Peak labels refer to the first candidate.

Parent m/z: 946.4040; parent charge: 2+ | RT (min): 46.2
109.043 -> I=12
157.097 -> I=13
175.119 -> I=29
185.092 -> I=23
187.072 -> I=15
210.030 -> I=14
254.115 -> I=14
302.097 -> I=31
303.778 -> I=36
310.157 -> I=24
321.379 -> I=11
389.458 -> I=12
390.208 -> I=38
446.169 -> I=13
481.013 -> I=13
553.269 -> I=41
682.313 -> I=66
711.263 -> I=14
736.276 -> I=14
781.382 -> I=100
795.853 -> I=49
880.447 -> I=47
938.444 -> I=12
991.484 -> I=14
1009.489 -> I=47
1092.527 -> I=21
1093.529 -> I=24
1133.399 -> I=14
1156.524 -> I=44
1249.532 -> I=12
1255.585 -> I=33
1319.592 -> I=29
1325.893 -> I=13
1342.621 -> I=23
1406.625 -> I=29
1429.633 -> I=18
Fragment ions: y1 +R at 175.119, y3 +SQ at 390.208, y4 +Y at 553.269, y5 +E at 682.313, y6 +V at 781.382, y7 +V at 880.447, y8 +E at 1009.489, y9 +M(+15.99) at 1156.524, y10 +Y at 1319.592, y11 +S at 1406.625, y13^2 +PS at 795.853, b2 +AD at 187.072, b3 +D at 302.097, b7 at 736.276, y8-H2O at 991.484, y9-CH4SO at 1092.527, y10-CH4SO at 1255.585, y11-CH4SO at 1342.621, internal PS-CO at 157.097, internal PS at 185.092, internal PSSYM(+15.99)E at 711.263, y9-CH4SO+i at 1093.529
Proposed peptide: ADDPSSYM(+15.99)EVVEYSQR (prob. 0.99)
Mods: oxidation on M8; Chemical formula: C79H118N20O32S; Share of listed intensity explained: 77%; Backbone bonds with an ion: 12 of 15; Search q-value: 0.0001; Protein match: Clathrin heavy chain (LOC116303332, A0A6P8IR16); Location: 1132-1147; Residues the ladder does not order: A1-D2, P4-S5, S14-Q15

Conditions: The sample originates from Actinia fragacea. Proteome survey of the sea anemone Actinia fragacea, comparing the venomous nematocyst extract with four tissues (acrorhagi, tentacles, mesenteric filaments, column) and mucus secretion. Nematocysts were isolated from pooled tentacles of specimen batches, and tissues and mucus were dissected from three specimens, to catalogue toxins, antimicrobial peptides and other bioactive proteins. Sample details: material: nematocysts; extract: SDT buffer protein extract, trypsin digest. The protein sample was treated with trypsin for digestion. The instrument was Q Exactive HF.